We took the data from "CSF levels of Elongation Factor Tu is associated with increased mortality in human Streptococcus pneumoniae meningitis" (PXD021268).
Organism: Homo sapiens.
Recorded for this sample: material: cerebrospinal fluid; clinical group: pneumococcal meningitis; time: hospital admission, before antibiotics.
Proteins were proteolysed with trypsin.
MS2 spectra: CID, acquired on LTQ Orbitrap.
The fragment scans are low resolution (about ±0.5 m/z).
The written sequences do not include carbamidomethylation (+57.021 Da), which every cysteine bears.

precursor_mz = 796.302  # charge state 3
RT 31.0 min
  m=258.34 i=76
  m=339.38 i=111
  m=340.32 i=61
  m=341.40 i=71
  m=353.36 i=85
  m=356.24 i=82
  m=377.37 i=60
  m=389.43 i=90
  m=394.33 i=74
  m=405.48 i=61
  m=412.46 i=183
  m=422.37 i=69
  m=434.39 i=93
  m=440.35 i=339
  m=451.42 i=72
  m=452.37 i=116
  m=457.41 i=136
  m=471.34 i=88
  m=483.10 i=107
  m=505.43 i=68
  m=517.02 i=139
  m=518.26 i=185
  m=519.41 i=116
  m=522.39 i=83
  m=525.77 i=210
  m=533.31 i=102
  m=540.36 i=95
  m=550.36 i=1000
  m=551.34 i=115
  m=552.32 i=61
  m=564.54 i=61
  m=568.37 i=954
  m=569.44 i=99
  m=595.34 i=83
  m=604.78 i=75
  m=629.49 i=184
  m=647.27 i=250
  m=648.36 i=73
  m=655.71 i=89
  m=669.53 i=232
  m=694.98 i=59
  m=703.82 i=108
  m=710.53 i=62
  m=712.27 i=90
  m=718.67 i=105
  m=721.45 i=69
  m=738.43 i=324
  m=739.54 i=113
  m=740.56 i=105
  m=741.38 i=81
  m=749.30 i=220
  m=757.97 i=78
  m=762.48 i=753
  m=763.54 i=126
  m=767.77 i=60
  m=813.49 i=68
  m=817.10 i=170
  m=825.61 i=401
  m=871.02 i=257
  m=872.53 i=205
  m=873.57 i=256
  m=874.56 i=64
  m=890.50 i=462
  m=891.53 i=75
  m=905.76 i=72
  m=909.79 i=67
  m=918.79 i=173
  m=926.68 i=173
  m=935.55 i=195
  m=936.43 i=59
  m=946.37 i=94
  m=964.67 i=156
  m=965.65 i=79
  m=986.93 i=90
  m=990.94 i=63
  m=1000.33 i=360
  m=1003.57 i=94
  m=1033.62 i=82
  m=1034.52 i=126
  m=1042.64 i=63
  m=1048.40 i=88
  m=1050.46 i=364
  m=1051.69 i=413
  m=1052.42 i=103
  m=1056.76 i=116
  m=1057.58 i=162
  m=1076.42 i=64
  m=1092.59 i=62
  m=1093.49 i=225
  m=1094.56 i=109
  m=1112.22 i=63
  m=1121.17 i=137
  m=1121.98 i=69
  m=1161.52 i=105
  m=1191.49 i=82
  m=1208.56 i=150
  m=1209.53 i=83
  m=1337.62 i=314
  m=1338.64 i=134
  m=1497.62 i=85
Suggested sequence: WVEHWPEEDECQDEENQK (confident)
PTMs: only the fixed ones; Elemental formula: C101H139N27O39S; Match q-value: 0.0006; Species: Homo sapiens; Observed mass: 2385.884 Da; Cleavage: one end was not made by the enzyme
Annotation:
y4: 518.26
y8^2: 525.77
b4: 552.32
b9^2: 604.78
y5: 647.27
y5 iso1: 648.36
b10^2: 669.53
y11^2: 712.27
b5: 738.43
b5 iso1: 739.54
b11^2: 749.30
y6: 762.48
y6 iso1: 763.54
b12^2: 813.49
y13^2: 825.61
b13^2: 871.02
y7: 890.50
y7 iso1: 891.53
b14^2: 935.55
b7-H2O: 946.37
y15^2: 986.93
b15-H2O^2: 990.94
b15^2: 1000.33
y16-H2O^2: 1042.64
y8: 1050.46
y16^2: 1051.69
b8: 1093.49
b8 iso1: 1094.56
b17^2: 1121.17
y9-H2O: 1161.52
b9: 1208.56
b9 iso1: 1209.53
b10: 1337.62
b10 iso1: 1338.64
b11: 1497.62